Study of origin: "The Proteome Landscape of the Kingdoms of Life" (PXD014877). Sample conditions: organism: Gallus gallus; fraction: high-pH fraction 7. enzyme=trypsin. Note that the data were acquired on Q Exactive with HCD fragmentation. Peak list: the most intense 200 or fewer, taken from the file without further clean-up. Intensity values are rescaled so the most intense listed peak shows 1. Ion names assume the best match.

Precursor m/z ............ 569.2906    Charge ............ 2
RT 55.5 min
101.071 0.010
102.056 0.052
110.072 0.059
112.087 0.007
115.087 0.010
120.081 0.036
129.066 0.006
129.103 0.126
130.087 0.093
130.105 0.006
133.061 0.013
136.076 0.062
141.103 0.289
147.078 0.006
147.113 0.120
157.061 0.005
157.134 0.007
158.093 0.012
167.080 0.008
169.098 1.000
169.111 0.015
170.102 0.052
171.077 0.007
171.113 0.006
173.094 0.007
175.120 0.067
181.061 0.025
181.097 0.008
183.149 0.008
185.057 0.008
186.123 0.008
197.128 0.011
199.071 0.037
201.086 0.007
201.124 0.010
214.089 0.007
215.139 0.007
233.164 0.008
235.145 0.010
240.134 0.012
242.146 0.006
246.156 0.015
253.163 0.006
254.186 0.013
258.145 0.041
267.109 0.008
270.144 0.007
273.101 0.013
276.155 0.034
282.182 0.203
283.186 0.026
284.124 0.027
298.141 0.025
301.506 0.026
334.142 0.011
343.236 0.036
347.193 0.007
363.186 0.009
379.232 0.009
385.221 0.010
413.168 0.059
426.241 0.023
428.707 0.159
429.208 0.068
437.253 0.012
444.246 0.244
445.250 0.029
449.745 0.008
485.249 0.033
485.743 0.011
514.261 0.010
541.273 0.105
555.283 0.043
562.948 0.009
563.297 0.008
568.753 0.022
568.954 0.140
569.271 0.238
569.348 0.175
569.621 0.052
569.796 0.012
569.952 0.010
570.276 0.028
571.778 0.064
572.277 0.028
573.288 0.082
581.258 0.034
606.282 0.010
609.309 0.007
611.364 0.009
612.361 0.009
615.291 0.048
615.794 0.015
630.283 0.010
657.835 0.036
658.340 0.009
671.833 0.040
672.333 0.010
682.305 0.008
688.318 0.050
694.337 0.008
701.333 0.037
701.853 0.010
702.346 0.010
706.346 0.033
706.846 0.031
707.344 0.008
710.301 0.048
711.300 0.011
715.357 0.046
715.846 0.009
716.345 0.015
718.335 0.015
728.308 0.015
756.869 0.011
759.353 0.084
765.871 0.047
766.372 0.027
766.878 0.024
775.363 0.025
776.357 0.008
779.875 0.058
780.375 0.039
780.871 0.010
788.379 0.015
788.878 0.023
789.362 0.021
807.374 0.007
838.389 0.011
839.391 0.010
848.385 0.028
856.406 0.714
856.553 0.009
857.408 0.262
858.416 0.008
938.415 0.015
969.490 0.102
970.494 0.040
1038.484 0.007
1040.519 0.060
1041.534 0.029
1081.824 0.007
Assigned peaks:
147.113,y1 +K
276.155,y2 +E
347.193,y3 +A
444.246,y4 +P
573.288,y5 +E
688.318,y6 +D
759.353,y7 +A
856.406,y8 +P
428.707,y8 2+
969.490,y9 +L
485.249,y9 2+
1040.519,y10 +A
169.098,b2 +PA
282.182,b3 +L
379.232,b4 +P
694.337,b7 +ADE
129.103,y1-H2O
130.087,y1-NH3
258.145,y2-H2O
555.283,y5-H2O
838.389,y8-H2O
141.103,a2
254.186,a3
173.094,int(AE-CO)
201.086,int(AE)
284.124,int(PAD)
298.141,int(EPA)
413.168,int(PADE)
581.258,int(PADEPA)
102.056,Imm-E
130.105,y1-H2O 13C
170.102,b2 13C
283.186,b3 13C
429.208,y8 2+ 13C
445.250,y4 13C
839.391,y8-H2O 13C
857.408,y8 13C
858.416,y8 13C2
970.494,y9 13C
Peptide: PALPADEPAEK, confident
Matched intensity: 63% | Bonds covered: 10 of 10 | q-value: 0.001 | Taxon: Gallus gallus | Measured neutral mass: 1136.567 Da | Residues whose order the peaks leave open: none